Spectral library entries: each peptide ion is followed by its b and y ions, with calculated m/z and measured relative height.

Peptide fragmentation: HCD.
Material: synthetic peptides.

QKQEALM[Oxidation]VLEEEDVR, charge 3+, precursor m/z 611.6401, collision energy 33
-----
175.119; 24 [y1],
257.161; 6 [b2],
274.187; 86 [y2],
349.695; 6 [b6^2],
385.219; 4 [b3],
389.214; 8 [y3],
423.213; 17 [b7^2],
472.747; 5 [b8^2],
514.262; 4 [b4],
518.257; 15 [y4],
568.269; 12 [y9^2],
585.299; 6 [b5],
647.299; 44 [y5],
660.329; 3 [y11^2],
698.383; 6 [b6],
776.342; 100 [y6],
845.419; 8 [b7],
889.426; 60 [y7],
944.487; 9 [b8],
988.495; 34 [y8],
1135.530; 4 [y9]
-----

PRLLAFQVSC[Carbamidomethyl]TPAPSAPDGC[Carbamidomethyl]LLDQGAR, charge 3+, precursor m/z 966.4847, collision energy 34
-----
175.119; 17 [y1],
254.161; 7 [b2],
303.178; 11 [y3],
413.750; 18 [b7^2],
431.236; 100 [y4],
463.285; 7 [b8^2],
480.329; 6 [b4],
506.801; 3 [b9^2],
546.263; 24 [y5],
551.366; 18 [b5],
601.285; 34 [y11^2],
636.804; 7 [y12^2],
659.347; 18 [y6],
698.435; 23 [b6],
721.385; 3 [b13^2],
728.846; 11 [y14^2],
826.493; 37 [b7],
925.562; 17 [b8],
932.462; 5 [y8],
989.483; 75 [y9],
1012.594; 12 [b9],
1104.510; 27 [y10],
1172.625; 3 [b10],
1201.563; 83 [y11],
1273.672; 17 [b11],
1359.632; 15 [y13],
1441.762; 20 [b13],
1456.685; 30 [y14],
1527.722; 4 [y15],
1624.775; 10 [y16]
-----

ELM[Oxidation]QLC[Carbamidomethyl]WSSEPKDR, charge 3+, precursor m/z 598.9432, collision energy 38
-----
175.119; 33 [y1],
243.134; 6 [b2],
258.150; 20 [y4^2],
290.146; 10 [y2],
366.188; 4 [y6^2],
390.169; 4 [b3],
409.704; 11 [y7^2],
418.241; 8 [y3],
502.743; 11 [y8^2],
515.294; 100 [y4],
582.759; 19 [y9^2],
639.301; 5 [y10^2],
644.336; 14 [y5],
731.368; 41 [y6],
818.400; 78 [y7],
1004.480; 35 [y8],
1164.510; 18 [y9],
1277.594; 5 [y10]
-----

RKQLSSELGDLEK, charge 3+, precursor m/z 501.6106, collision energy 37
-----
147.113; 42 [y1],
207.135; 5 [b3^2],
263.677; 8 [b4^2],
276.155; 31 [y2],
285.203; 14 [b2],
307.193; 6 [b5^2],
337.690; 3 [y6^2],
350.709; 4 [b6^2],
389.239; 43 [y3],
413.262; 34 [b3],
415.230; 11 [b7^2],
471.772; 5 [b8^2],
500.283; 22 [b9^2],
504.266; 14 [y4],
526.346; 18 [b4],
557.796; 29 [b10^2],
561.288; 100 [y5],
613.378; 16 [b5],
674.372; 60 [y6],
700.410; 9 [b6],
803.415; 16 [y7],
829.453; 33 [b7],
890.447; 27 [y8],
942.537; 2 [b8],
977.479; 13 [y9],
999.558; 1 [b9],
1090.563; 1 [y10],
1114.585; 15 [b10]
-----

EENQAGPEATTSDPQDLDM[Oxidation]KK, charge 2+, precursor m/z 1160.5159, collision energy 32
-----
147.113; 2 [y1],
259.092; 7 [b2],
275.208; 6 [y2],
373.135; 9 [b3],
422.243; 24 [y3],
501.194; 16 [b4],
537.270; 14 [y4],
572.231; 21 [b5],
629.253; 10 [b6],
650.354; 20 [y5],
697.827; 2 [y12^2],
733.346; 2 [y13^2],
765.381; 10 [y6],
846.393; 8 [y15^2],
855.348; 5 [b8],
874.904; 15 [y16^2],
893.440; 2 [y7],
910.423; 8 [y17^2],
974.452; 4 [y18^2],
990.492; 100 [y8],
1027.433; 3 [b10],
1031.473; 3 [y19^2],
1105.519; 9 [y9],
1192.551; 9 [y10],
1293.599; 12 [y11],
1394.647; 17 [y12],
1465.684; 8 [y13],
1670.678; 2 [b16],
1691.779; 11 [y15],
1748.801; 14 [y16],
1819.838; 4 [y17]
-----

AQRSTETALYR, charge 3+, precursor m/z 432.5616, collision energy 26
-----
175.119; 10 [y1],
200.103; 5 [b2],
226.137; 7 [y3^2],
261.655; 5 [y4^2],
272.646; 4 [b5^2],
312.179; 8 [y5^2],
337.167; 12 [b6^2],
338.182; 53 [y2],
356.204; 4 [b3],
387.691; 13 [b7^2],
423.209; 4 [b8^2],
427.224; 8 [y7^2],
443.236; 5 [b4],
451.266; 100 [y3],
522.303; 83 [y4],
544.284; 23 [b5],
548.791; 24 [y9^2],
612.820; 18 [y10^2],
623.351; 72 [y5],
673.326; 45 [b6],
752.394; 9 [y6],
774.374; 13 [b7],
845.411; 12 [b8]
-----

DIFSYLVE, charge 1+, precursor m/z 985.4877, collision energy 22
-----
229.118; 4 [b2],
247.129; 3 [y2],
376.187; 11 [b3],
463.219; 4 [b4],
523.276; 6 [y4],
610.308; 11 [y5],
626.282; 35 [b5],
739.366; 100 [b6],
838.435; 66 [b7]
-----